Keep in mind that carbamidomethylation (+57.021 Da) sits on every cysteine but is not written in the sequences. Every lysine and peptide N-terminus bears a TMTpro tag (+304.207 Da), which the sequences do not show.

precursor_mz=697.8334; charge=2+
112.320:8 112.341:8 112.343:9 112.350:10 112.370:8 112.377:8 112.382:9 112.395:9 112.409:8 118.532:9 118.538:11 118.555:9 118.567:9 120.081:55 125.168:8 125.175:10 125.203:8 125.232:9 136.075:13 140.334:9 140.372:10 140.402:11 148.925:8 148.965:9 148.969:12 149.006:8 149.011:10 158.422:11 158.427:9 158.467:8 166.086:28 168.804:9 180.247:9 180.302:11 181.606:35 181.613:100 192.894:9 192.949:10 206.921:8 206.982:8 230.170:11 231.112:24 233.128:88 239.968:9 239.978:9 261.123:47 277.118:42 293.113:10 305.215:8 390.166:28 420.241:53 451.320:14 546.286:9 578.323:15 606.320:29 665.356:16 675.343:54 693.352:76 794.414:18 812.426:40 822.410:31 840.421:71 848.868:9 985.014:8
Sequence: DWSFPYEF
Match confidence: good, 95%
Competing matches: none
Formula: C63[13C]7H88N10[15N]2O18
Error: +0.5 ppm
Backbone bonds with an ion: 5 of 7
Protein: Atlastin-1 (ATL1, Q8WXF7)
Protein's organism: Homo sapiens
Neutral mass: 1393.652 Da
Residues whose order the peaks leave open: P5-E7
Marked peaks:
112.320 8 unassigned
112.341 8 unassigned
112.343 9 unassigned
112.350 10 unassigned
112.370 8 unassigned
112.377 8 unassigned
112.382 9 unassigned
112.395 9 unassigned
112.409 8 unassigned
118.532 9 unassigned
118.538 11 unassigned
118.555 9 unassigned
118.567 9 unassigned
120.081 55 imm(F)
125.168 8 unassigned
125.175 10 unassigned
125.203 8 unassigned
125.232 9 unassigned
136.075 13 imm(Y)
140.334 9 unassigned
140.372 10 unassigned
140.402 11 unassigned
148.925 8 unassigned
148.965 9 unassigned
148.969 12 unassigned
149.006 8 unassigned
149.011 10 unassigned
158.422 11 unassigned
158.427 9 unassigned
158.467 8 unassigned
166.086 28 y1
168.804 9 unassigned
180.247 9 unassigned
180.302 11 unassigned
181.606 35 unassigned
181.613 100 unassigned
192.894 9 unassigned
192.949 10 unassigned
206.921 8 unassigned
206.982 8 unassigned
230.170 11 unassigned
231.112 24 unassigned
233.128 88 unassigned
239.968 9 unassigned
239.978 9 unassigned
261.123 47 unassigned
277.118 42 y2-18
293.113 10 unassigned
305.215 8 intact tag
390.166 28 PYE internal
420.241 53 b1
451.320 14 unassigned
546.286 9 unassigned
578.323 15 a2
606.320 29 b2
665.356 16 a3
675.343 54 b3-18
693.352 76 b3
794.414 18 unassigned
812.426 40 a4
822.410 31 b4-18
840.421 71 b4
848.868 9 unassigned
985.014 8 unassigned

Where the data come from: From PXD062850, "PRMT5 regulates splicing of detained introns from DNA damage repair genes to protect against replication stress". This sample is of Homo sapiens origin. Sample details: material: Merkel cell carcinoma cells. Protein digestion was performed with trypsin. Tandem mass spectra were obtained on Orbitrap Eclipse by means of HCD fragmentation.